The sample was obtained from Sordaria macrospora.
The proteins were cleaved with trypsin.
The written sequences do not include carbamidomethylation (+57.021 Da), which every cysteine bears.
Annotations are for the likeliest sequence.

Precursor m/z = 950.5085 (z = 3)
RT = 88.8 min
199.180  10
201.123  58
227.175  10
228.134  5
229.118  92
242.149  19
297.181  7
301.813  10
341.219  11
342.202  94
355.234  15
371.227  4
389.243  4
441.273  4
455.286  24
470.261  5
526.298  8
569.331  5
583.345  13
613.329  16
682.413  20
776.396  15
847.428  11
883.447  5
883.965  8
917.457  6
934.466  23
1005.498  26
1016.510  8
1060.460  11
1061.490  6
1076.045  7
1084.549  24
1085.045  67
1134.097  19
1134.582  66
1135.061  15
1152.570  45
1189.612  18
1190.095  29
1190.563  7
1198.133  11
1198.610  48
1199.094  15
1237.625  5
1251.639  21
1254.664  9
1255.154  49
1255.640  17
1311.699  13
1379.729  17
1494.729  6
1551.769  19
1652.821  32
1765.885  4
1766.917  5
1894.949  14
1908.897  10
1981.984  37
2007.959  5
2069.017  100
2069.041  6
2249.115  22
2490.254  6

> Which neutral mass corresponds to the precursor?
2848.504 Da, the result of (m/z minus 1.00728) times 3.

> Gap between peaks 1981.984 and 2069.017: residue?
The interval measures 87.033 and matches serine (S), residue mass 87.032.

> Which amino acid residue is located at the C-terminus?
That is lysine (K).

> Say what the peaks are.
389.243,y3
526.298,y4
613.329,y5
776.396,y6
847.428,y7
934.466,y8
1005.498,y9
1152.570,y10
1251.639,y11
1379.729,y12
1551.769,y14
1652.821,y15
1765.885,y16
883.447,y16^2
1894.949,y17
1981.984,y18
2069.017,y19
1084.549,y20^2
1134.097,y21^2
1254.664,y23^2
229.118,b2
342.202,b3
455.286,b4
583.345,b5
682.413,b6
371.227,y3-18
1076.045,y20-17^2
2249.115,y21-18
1189.612,y22-17^2
2490.254,y23-18
201.123,a2
199.180,II-28 internal
227.175,II internal
228.134,QV internal
242.149,LQ internal
341.219,LQV internal
355.234,ILQ internal

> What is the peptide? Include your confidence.
DIILQVVSSEITGDKVFASAYSHELK
Confidence: 0.90

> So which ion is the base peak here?
At m/z 2069.017: y19, corresponding to the last 19 residues (SSEITGDKVFASAYSHELK), charge 1+.

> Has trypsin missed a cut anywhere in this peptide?
Yes: after K15 (1 in all).